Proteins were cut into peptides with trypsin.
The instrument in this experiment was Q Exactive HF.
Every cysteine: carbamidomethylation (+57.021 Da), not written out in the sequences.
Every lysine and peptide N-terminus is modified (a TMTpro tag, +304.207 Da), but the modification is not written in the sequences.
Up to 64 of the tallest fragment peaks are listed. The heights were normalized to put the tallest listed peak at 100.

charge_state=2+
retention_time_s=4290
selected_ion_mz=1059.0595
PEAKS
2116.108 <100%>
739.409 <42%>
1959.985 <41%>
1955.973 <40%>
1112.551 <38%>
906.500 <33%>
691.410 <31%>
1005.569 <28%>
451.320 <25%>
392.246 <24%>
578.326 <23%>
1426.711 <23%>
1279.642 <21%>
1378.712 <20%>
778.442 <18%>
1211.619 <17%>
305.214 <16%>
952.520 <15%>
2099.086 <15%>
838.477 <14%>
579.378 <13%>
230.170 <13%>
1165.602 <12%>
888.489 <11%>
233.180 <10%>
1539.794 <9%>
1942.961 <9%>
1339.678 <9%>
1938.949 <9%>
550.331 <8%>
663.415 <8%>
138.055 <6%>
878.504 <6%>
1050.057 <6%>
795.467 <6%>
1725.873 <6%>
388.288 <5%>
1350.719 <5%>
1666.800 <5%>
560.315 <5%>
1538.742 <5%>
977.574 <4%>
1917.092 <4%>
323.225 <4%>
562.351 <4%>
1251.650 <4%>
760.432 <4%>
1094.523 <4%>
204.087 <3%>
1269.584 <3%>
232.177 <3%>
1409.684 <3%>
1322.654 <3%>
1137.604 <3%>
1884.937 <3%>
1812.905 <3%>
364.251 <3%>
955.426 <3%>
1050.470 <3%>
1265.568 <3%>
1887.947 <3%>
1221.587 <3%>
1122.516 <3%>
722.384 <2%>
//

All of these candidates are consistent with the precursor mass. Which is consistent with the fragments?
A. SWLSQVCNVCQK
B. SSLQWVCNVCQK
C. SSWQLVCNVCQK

Option A: SWLSQVCNVCQK.

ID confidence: 99%
Annotation: 451.320 is y(1) +K, 579.378 is y(2) +Q, 739.409 is y(3) +C, 838.477 is y(4) +V, 952.520 is y(5) +N, 1112.551 is y(6) +C, 1211.619 is y(7) +V, 1339.678 is y(8) +Q, 1426.711 is y(9) +S, 1539.794 is y(10) +L, 1725.873 is y(11) +W, 392.246 is b(1) +S, 578.326 is b(2) +W, 691.410 is b(3) +L, 778.442 is b(4) +S, 906.500 is b(5) +Q, 1005.569 is b(6) +V, 1165.602 is b(7) +C, 1279.642 is b(8) +N, 1378.712 is b(9) +V, 1538.742 is b(10) +C, 1666.800 is b(11) +Q, 562.351 is y(2)-NH3, 722.384 is y(3)-NH3, 1322.654 is y(8)-NH3, 1409.684 is y(9)-NH3, 560.315 is b(2)-H2O, 760.432 is b(4)-H2O, 888.489 is b(5)-H2O, 364.251 is a(1), 550.331 is a(2), 663.415 is a(3), 878.504 is a(5), 977.574 is a(6), 1137.604 is a(7), 1251.650 is a(8), 1350.719 is a(9), 1050.057 is prec-H2O 2+, 305.214 is tag ion